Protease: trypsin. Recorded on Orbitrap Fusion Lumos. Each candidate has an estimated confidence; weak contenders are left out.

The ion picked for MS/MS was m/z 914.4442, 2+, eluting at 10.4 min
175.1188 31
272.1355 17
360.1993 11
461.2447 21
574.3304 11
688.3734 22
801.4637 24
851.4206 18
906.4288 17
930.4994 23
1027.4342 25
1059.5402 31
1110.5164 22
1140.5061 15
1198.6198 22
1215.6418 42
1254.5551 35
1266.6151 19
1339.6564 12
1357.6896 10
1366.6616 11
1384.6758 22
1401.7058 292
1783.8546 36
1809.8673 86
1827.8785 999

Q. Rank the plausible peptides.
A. (pyro)-QISDGEREELNLTANR
Certainty: 0.99
Other candidates: none

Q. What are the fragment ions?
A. 1827.8785 prec, 1401.7058 y12, 1215.6418 y10, 1254.5551 b11, 175.1188 y1, 1059.5402 y9, 1027.4342 b9, 801.4637 y7, 930.4994 y8, 1384.6758 y12-NH3, 688.3734 y6, 1198.6198 y10-NH3, 461.2447 y4, 272.1355 y2-NH3, 1140.5061 b10, 574.3304 y5, 360.1993 y3